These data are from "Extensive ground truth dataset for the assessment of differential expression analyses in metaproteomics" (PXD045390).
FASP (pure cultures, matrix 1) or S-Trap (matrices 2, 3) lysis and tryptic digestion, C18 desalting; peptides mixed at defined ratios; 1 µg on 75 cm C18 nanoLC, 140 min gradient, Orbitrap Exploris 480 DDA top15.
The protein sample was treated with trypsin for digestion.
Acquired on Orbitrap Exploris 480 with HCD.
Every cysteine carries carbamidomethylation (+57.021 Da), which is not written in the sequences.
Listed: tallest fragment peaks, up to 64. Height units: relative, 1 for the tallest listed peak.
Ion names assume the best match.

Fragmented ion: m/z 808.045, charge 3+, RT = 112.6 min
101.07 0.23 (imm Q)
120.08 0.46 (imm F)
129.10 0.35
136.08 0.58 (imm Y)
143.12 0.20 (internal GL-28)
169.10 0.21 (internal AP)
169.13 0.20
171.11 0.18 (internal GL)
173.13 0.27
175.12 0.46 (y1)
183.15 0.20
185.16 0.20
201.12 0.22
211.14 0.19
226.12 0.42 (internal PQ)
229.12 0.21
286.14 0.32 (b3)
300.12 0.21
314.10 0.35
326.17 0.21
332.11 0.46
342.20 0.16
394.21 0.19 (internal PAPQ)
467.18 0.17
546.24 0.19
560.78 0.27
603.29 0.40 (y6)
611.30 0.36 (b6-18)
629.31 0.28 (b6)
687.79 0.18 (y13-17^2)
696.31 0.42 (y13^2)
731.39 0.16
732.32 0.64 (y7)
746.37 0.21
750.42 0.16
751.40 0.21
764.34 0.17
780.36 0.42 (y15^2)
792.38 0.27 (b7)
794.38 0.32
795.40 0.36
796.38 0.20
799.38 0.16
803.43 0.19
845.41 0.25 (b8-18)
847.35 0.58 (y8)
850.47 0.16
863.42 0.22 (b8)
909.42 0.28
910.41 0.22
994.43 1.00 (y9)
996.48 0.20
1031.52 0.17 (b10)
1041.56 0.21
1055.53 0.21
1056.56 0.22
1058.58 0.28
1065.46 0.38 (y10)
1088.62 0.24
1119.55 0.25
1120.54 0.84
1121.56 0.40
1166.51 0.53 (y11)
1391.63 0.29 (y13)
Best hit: DGLETLYAPAPQTAFDEGQAGDR
Confidence: very strong, 99%
PTMs: none
Molecular formula: C104H156N28O39
Cleavages seen: 12 of 22
Observed mass: 2421.113 Da